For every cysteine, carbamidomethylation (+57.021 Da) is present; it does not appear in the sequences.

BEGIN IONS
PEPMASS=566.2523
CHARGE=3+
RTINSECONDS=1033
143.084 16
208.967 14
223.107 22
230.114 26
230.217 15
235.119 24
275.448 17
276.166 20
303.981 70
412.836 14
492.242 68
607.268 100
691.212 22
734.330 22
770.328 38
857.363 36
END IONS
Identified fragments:
276.166,y2 +TR
492.242,y4 +SE
607.268,y5 +D
770.328,y6 +Y
857.363,y7 +S
230.114,b2 +TQ
235.119,int(PH)
Likeliest peptide: TQPHSSTTSYDSETR - highly likely, 90%
Modifications: none; Molecular formula: C68H105N21O30; Mass error: +0.9 ppm; Intensity explained: 60%; Bonds covered: 6 of 14; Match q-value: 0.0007; Species: Bos taurus; Neutral mass: 1695.735 Da; Stretches of unproven order: T1-Q2, P3-T8, S12-E13, T14-R15

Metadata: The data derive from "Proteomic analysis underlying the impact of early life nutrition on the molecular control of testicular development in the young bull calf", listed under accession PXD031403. The sample was prepared from Bos taurus. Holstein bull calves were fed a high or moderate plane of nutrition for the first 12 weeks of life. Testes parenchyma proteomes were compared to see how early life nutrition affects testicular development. Sample conditions: material: testes parenchyma. The peptides result from digestion with trypsin. MS/MS on Q Exactive, fragmentation by HCD.